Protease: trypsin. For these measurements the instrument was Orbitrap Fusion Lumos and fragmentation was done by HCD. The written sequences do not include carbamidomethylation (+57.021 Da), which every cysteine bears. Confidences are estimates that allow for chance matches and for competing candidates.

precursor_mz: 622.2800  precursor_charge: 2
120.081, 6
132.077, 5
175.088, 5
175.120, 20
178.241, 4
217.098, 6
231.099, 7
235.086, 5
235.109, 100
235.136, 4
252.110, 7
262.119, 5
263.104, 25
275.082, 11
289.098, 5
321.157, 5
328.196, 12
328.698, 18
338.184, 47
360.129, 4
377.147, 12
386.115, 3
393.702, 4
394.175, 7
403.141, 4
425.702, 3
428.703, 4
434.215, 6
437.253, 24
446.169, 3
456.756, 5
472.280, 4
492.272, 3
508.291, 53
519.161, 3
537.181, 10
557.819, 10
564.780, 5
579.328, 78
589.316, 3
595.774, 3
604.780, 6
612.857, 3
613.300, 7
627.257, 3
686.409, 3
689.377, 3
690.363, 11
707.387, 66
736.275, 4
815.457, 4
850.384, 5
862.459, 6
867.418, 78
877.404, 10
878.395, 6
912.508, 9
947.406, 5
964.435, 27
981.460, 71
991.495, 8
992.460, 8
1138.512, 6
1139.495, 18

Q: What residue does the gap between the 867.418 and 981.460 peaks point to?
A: The gap amounts to 114.042; the matching residue is asparagine (N) at residue mass 114.043.

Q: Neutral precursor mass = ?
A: Computed: 1242.545 Da. Method: (m/z − 1.00728) × 2.

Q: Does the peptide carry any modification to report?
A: No, none.

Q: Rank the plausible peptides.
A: DFNCQAAVYR (prob. 0.99)

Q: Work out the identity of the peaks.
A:
| m/z | ion |
|---|---|
| 175.120 | y1 |
| 338.184 | y2 |
| 437.253 | y3 |
| 508.291 | y4 |
| 579.328 | y5 |
| 707.387 | y6 |
| 867.418 | y7 |
| 434.215 | y7²⁺ |
| 981.460 | y8 |
| 263.104 | b2 |
| 377.147 | b3 |
| 537.181 | b4 |
| 736.275 | b6 |
| 321.157 | y2-NH3 |
| 690.363 | y6-NH3 |
| 850.384 | y7-NH3 |
| 425.702 | y7-NH3²⁺ |
| 964.435 | y8-NH3 |
| 235.109 | a2 |
| 262.119 | internal FN |
| 275.082 | internal NC |
| 289.098 | internal CQ |
| 403.141 | internal NCQ |
| 120.081 | imm(F) |

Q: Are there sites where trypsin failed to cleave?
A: No.